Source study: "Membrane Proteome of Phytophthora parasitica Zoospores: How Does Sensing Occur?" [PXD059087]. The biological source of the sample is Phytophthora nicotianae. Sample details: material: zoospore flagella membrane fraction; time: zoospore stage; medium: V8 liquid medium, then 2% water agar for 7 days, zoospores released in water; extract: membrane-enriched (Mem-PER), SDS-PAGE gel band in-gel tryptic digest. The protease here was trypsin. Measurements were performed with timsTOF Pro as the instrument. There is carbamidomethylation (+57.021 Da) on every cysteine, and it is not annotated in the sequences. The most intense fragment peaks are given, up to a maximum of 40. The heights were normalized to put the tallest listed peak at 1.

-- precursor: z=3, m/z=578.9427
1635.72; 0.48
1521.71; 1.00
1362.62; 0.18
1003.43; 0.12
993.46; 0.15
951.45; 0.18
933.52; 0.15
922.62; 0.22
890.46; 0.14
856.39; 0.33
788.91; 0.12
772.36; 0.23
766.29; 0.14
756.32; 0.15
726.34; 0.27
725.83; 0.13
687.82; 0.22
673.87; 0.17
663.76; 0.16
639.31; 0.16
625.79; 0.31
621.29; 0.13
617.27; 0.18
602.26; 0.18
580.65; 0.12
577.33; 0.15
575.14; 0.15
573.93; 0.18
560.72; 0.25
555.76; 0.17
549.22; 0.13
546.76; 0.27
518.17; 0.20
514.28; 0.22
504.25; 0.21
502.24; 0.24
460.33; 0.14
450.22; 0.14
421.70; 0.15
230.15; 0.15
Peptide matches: {"VNAAQ(deam)GTVHVCFSDTK": "75%", "VN(deam)AAQGTVHVCFSDTK": "20%"}
Observed mass: 1733.806 Da
Fragment ions (first sequence): 450.22 (y4) | 856.39 (y7) | 993.46 (y8) | 546.76 (y9 2+) | 625.79 (y11 2+) | 725.83 (y13 2+) | 1521.71 (y14) | 1635.72 (y15) | 230.15 (y2-H2O) | 1362.62 (y12-NH3)